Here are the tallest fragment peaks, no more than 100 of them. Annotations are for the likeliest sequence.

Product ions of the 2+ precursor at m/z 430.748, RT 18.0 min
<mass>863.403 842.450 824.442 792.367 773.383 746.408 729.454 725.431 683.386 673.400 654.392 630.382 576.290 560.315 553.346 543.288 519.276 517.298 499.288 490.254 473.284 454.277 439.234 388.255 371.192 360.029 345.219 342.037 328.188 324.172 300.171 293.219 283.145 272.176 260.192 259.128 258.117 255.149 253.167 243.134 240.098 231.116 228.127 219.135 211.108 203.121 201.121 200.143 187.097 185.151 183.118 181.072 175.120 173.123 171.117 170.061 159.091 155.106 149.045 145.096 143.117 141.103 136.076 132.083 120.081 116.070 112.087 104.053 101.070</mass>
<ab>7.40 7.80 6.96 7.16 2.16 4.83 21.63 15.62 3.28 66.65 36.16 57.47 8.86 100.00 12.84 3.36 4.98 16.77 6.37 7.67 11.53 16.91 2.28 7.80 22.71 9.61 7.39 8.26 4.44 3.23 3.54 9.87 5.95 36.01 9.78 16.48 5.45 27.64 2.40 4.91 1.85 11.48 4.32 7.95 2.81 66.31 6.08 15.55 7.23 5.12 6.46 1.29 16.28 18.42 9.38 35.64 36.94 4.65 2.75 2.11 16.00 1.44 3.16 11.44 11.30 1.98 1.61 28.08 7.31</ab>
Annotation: 388.26 y3, 517.30 y4, 630.38 y5, 729.45 y6, 231.12 b2, 499.29 y4-H2O, 203.12 a2, 371.19 internal IEQ, 101.07 imm. Q, 104.05 imm. M
Putative IDs:
  MVIEQLK (90%)
Formula: C38H69N9O11S; Theoretical neutral mass: 859.4837 Da; Explained intensity: 26%; Cleavages seen: 4 of 6; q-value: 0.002; Precursor neutral mass: 859.481 Da; Residues the ladder does not order: Q5-K7

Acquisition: Protein digestion was performed with trypsin.